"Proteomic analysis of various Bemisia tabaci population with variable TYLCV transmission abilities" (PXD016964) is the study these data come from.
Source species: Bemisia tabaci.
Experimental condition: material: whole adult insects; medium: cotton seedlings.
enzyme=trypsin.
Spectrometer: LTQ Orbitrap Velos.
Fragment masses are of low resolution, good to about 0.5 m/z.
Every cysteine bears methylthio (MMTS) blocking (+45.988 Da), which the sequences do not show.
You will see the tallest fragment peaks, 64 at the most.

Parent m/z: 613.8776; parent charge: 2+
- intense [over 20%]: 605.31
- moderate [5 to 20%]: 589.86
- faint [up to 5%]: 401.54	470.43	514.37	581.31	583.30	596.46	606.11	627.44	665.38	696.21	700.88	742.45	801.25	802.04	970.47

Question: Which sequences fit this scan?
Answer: QKDIDIIIIR
Reliability: 0.99

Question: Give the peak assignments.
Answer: 514.37 y(4), 583.30 b(5)-NH3, 605.31 parent-H2O(2+), 627.44 y(5), 742.45 y(6), 970.47 y(8)

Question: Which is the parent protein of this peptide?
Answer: Isopropylmalate dehydrogenase-like domain-containing protein (BEMITA_LOCUS13554, A0A9P0F7K2), residues 158 to 167.

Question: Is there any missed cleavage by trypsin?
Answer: 1; cleavage was missed after K2.

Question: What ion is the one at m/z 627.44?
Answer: Identity of m/z 627.44: y(5) - the last 5 residues (IIIIR), charge 1+.

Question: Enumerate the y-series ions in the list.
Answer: y4, y5, y6 and y8.